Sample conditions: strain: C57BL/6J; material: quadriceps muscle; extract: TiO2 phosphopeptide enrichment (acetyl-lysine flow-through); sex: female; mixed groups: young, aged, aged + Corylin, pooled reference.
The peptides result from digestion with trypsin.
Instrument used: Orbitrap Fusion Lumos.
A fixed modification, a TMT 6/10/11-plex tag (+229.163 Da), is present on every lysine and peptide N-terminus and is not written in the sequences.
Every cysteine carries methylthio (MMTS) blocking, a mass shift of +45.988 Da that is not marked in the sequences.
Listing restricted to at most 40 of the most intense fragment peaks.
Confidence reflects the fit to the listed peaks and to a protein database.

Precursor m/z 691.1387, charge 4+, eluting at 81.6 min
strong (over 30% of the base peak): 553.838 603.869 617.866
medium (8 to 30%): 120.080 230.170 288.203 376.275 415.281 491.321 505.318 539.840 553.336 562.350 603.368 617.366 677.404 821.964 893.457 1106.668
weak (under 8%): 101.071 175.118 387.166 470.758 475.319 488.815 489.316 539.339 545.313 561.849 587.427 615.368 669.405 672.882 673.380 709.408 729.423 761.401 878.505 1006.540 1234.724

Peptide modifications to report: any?
No, there is none to report.

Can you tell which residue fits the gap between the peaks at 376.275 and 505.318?
The difference is 129.043, which corresponds to glutamate (E), residue mass 129.043.

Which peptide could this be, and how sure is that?
DSIFSNLIGQLDYKGFEK
Confidence in the match: high, 99%

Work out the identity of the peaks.
* 376.275 = y1
* 505.318 = y2
* 709.408 = y4
* 615.368 = y6++
* 672.882 = y7++
* 729.423 = y8++
* 821.964 = y10++
* 878.505 = y11++
* 545.313 = b3
* 893.457 = b6
* 1006.540 = b7
* 761.401 = b5-H2O
* 562.350 = KGF internal
* 101.071 = imm Q
* 120.080 = imm F
* 230.170 = intact tag
* 673.380 = y7++ isotope

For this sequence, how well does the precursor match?
The computed m/z is 691.1399; the error is therefore -1.8 ppm.

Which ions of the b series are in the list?
b3, b6 and b7.

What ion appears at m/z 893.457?
m/z 893.457 is identified as b6, representing the first 6 residues (DSIFSN), charge 1+.